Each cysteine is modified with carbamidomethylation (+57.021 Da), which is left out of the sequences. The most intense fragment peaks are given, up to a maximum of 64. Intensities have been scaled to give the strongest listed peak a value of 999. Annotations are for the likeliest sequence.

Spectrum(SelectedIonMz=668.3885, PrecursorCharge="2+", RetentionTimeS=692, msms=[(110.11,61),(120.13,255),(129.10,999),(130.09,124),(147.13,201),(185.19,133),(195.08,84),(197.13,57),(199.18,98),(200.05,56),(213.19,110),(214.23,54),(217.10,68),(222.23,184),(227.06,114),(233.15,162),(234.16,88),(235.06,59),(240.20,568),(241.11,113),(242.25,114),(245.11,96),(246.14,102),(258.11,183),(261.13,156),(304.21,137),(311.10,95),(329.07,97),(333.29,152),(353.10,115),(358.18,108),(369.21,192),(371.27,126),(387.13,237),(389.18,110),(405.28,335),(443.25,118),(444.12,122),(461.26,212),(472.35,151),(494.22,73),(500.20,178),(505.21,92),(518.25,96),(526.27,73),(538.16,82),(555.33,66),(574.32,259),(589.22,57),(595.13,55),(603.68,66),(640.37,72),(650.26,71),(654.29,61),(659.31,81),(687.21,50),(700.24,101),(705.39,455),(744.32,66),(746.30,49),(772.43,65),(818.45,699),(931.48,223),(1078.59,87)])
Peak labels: y1 +K (147.13); y2 +V (246.14); y3 +S (333.29); y4 +Q (461.26); y5 +L (574.32); y6 +M (705.39); y6++ (353.10); y7 +L (818.45); y8 +L (931.48); y9 +F (1078.59); b2 +EK (258.11); b3 +F (405.28); b4 +L (518.25); y1-H2O (129.10); y4-H2O (443.25); b2-H2O (240.20); b3-H2O (387.13); b4-H2O (500.20); b6-H2O (744.32); precursor-H2O++ (659.31); F immonium (120.13)
Plausible peptides:
* EKFLLMLQSVK (prob. 0.99)
Mods: none
Monoisotopic mass: 1334.7632 Da
Share of listed intensity explained: 58%
Cleavages seen: 9 of 10
Neutral mass: 1334.762 Da
Residues the ladder does not order: E1-K2

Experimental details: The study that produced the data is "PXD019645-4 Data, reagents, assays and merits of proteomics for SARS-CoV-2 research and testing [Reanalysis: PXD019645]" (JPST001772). The protein sample was treated with trypsin for digestion. Tandem mass spectra were obtained on Orbitrap Fusion Lumos. MS2 resolution: low (0.5 m/z tolerance).